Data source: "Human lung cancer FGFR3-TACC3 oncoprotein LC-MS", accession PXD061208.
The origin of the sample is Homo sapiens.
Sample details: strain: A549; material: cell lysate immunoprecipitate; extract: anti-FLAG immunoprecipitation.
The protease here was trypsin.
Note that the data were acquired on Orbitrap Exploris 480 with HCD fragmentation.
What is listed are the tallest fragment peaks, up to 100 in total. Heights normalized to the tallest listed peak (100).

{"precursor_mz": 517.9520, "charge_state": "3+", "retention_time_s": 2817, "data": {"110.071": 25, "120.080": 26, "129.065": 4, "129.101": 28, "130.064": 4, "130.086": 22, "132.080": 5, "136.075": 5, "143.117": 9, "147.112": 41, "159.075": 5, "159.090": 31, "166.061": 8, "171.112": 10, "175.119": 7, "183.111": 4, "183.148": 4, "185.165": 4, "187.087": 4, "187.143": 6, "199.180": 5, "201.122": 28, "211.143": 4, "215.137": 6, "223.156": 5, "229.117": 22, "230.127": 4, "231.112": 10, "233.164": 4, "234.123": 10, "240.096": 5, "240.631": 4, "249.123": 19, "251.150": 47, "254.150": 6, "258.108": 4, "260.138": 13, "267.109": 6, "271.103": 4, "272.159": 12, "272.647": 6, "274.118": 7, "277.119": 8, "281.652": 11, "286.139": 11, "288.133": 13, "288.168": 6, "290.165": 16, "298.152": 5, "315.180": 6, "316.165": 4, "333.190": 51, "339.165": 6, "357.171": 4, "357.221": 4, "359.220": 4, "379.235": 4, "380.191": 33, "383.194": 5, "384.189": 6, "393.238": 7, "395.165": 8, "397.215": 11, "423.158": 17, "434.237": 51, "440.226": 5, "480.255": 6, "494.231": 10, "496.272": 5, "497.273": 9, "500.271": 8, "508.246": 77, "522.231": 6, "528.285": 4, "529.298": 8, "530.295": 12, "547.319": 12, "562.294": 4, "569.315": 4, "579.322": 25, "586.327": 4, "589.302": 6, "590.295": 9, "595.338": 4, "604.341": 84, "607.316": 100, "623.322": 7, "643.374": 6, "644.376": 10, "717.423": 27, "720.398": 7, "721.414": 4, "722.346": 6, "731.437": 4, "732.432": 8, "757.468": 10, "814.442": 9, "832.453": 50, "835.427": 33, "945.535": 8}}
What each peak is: 147.112 is y(1)+; 333.190 is y(2)+; 434.237 is y(3)+; 547.319 is y(4)+; 604.341 is y(5)+; 717.423 is y(6)+; 359.220 is y(6)++; 832.453 is y(7)+; 945.535 is y(8)+; 251.150 is b(2)+; 380.191 is b(3)+; 508.246 is b(4)+; 607.316 is b(5)+; 720.398 is b(6)+; 835.427 is b(7)+; 129.101 is y(1)-H2O+; 130.086 is y(1)-NH3+; 315.180 is y(2)-H2O+; 316.165 is y(2)-NH3+; 530.295 is y(4)-NH3+; 586.327 is y(5)-H2O+; 814.442 is y(7)-H2O+; 589.302 is b(5)-H2O+; 590.295 is b(5)-NH3+; 223.156 is a(2)+; 480.255 is a(4)+; 579.322 is a(5)+; 143.117 is LG-CO internal; 171.112 is LG internal; 187.143 is LT-CO internal; 201.122 is LD-CO internal; 215.137 is LT internal; 229.117 is LD internal; 240.096 is EQ-H2O internal; 254.150 is GLT-H2O internal; 258.108 is EQ internal; 260.138 is TW-CO internal; 267.109 is HE internal; 272.159 is GLT internal; 286.139 is DLG internal; 288.133 is TW internal; 395.165 is HEQ internal; 494.231 is HEQV internal; 110.071 is H immonium; 159.090 is W immonium
Likeliest peptide: LHEQVLDLGLTWK (high, 99%)
Mods: none; Molecular formula: C72H114N18O20; Calculated mass: 1550.8457 Da; Error: -7.4 ppm; Bonds covered: 11 of 12; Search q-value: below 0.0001; Measured neutral mass: 1550.834 Da; Residues the ladder does not order: L1-H2